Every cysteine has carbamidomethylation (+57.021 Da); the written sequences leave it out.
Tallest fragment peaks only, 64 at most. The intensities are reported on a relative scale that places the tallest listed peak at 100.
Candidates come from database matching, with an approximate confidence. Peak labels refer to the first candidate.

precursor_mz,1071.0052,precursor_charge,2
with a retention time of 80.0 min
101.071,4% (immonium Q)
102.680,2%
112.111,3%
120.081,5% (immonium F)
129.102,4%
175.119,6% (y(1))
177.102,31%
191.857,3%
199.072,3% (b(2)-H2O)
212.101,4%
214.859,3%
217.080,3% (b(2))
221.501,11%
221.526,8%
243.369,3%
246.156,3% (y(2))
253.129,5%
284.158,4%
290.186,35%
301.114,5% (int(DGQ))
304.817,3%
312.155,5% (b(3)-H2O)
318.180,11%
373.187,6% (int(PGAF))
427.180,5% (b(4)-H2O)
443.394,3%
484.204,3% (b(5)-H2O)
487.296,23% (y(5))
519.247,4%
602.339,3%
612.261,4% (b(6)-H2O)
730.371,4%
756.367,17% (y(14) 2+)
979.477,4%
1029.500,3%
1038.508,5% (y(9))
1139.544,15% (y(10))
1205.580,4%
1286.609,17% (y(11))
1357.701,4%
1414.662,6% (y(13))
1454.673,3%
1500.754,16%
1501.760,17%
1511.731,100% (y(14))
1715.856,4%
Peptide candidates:
1. ESIDGQPGAFTCYLDAGLAR (confidence 0.90)
Modified residues: only the fixed ones | Monoisotopic mass: 2139.9895 Da | Share of listed intensity explained: 54% | Source protein: Large ribosomal subunit protein uL18 (RPL5, P46777) | Protein positions: 133-152 | Protein's organism: Homo sapiens | Neutral mass: 2139.996 Da | Order not shown by the fragments: E1-S2, I3-Q6, G8-A9, C12-D15, A16-L18

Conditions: Sample from Homo sapiens. Sample details: material: liver tissue; method: LC-MS/MS, Q Exactive HF. The fragments were produced by HCD.